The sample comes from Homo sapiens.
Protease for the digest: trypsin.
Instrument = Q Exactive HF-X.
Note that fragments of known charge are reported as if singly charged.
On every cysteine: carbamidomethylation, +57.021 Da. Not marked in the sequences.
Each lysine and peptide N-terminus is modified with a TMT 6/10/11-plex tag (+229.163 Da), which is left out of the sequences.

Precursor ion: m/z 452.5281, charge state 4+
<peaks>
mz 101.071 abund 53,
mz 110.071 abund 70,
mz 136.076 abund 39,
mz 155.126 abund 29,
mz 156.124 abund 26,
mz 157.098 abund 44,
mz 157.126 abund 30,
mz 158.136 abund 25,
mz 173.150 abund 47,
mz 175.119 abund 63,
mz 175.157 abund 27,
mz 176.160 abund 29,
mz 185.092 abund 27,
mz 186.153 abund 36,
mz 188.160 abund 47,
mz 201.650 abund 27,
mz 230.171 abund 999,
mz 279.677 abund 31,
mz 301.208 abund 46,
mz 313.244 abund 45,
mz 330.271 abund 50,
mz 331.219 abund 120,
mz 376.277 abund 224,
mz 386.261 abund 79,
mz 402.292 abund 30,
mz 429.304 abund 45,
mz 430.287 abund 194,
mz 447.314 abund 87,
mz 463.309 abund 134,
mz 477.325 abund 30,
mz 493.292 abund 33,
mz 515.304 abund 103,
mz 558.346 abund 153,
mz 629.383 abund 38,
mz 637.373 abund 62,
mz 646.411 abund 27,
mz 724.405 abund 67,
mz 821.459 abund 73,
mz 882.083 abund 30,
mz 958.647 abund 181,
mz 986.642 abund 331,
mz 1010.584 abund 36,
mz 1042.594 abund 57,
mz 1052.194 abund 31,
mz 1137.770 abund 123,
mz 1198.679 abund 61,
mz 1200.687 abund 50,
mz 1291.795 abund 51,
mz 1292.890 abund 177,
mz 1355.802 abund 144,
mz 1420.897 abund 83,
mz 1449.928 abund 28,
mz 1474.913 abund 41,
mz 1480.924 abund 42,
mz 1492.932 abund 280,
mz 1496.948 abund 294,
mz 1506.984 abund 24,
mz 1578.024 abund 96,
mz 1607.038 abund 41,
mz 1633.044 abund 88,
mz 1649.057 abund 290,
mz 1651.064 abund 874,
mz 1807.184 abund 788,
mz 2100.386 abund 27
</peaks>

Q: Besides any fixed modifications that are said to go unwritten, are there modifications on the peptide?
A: Negative.

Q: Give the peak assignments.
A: 376.28 y1 +K, 463.31 y2 +S, 637.37 y4 +SS, 724.41 y5 +S, 821.46 y6 +P, 331.22 b1 +T, 430.29 b2 +V, 558.35 b3 +Q, 629.38 b4 +A, 986.64 b5 +K, 402.29 a2, 958.65 a5, 101.07 immonium Q, 230.17 whole tag

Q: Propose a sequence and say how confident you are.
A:
#1 TVQAKPSSSSK, probability 99%

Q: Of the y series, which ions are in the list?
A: y1, y2, y4, y5 and y6.

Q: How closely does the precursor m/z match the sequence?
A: That is an error of +0.7 ppm, since the calculated m/z is 452.5278.

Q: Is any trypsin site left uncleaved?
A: No missed cleavages.

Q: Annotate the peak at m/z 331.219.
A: The peak at m/z 331.219 comes from b1, that is, the first residue (T), charge 1+.